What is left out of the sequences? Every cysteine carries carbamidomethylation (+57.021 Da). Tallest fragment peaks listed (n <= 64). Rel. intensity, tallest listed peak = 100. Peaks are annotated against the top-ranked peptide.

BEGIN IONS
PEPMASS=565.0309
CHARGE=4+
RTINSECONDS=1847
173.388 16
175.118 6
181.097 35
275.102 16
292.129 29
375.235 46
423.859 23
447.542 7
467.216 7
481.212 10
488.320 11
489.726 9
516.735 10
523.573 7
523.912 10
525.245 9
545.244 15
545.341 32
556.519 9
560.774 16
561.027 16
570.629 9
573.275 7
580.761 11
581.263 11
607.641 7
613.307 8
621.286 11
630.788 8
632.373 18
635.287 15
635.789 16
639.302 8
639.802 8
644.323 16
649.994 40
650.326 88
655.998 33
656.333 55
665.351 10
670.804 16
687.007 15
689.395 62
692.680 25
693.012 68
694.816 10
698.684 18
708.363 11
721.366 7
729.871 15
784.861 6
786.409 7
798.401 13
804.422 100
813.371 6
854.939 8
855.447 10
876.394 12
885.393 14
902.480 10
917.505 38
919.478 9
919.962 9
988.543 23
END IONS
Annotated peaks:
175.118 y1 +R
375.235 y3 +SL
488.320 y4 +I
545.341 y5 +G
632.373 y6 +S
689.395 y7 +G
804.422 y8 +D
917.505 y9 +L
988.543 y10 +A
665.351 y13^2+ +FGH
729.871 y14^2+ +E
798.401 y15^2+ +H
854.939 y16^2+ +L
613.307 y17^3+ +E
655.998 y18^3+ +Q
698.684 y19^3+ +Q
292.129 b2 +YQ
635.287 b10^2+
423.859 b10^3+
670.804 b11^2+ +A
447.542 b11^3+
784.861 b13^2+ +LD
523.573 b13^3+
813.371 b14^2+ +G
885.393 b16^2+ +SG
786.409 y8-H2O
275.102 b2-NH3
876.394 b16-H2O^2+
560.774 prec-NH3^4+
523.912 b13^3+ isotope
561.027 prec-NH3^4+ isotope
635.789 b10^2+ isotope
656.333 y18^3+ isotope
855.447 y16^2+ isotope
Leading candidate: YQQELHEFGHALDGSGISLR [99%]
Mods: none
Formula: C99H149N29O32
Calculated monoisotopic mass: 2256.0923 Da
Precursor mass error: +1.0 ppm
Bonds covered: 16 of 19
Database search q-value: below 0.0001
Source protein: Trigger factor (tig, A0A0D8FY46)
Residues: 312-331
Protein's organism: Ferrimicrobium acidiphilum

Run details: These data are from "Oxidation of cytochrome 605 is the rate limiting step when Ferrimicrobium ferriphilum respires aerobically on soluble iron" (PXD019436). organism=Ferrimicrobium acidiphilum DSM 19497. Protein digestion was performed with trypsin. The spectra come from Orbitrap Fusion, and fragmentation was by HCD.